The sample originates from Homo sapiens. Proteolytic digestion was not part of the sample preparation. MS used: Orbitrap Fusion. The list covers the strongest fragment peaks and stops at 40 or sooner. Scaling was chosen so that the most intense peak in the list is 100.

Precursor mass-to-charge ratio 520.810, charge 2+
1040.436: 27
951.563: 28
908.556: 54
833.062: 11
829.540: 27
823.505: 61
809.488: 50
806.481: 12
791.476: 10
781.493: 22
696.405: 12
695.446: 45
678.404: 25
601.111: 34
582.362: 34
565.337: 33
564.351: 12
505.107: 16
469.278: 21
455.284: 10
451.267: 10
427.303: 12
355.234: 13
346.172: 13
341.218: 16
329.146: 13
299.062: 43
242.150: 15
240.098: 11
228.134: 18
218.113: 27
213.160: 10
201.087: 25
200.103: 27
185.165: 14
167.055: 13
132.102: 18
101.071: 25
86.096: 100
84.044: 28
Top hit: QLINLLQQA [high]
Mods: none; Matched intensity: 58%; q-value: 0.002; Taxon: Homo sapiens; Observed mass: 1039.605 Da; Stretches of unproven order: Q1-L2
Identified fragments: imm Q-NH3 at 84.044 | imm L/I at 86.096 | a1 at 101.071 | y2-H2O at 200.103 | y2-NH3 at 201.087 | y2 at 218.113 | internal IN at 228.134 | b2 at 242.150 | y3-NH3 at 329.146 | internal LIN at 341.218 | y3 at 346.172 | b3 at 355.234 | b4-H2O at 451.267 | b4 at 469.278 | b5-H2O at 564.351 | b5-NH3 at 565.337 | b5 at 582.362 | b6 at 695.446 | b7-NH3 at 806.481 | b7 at 823.505 | b8 at 951.563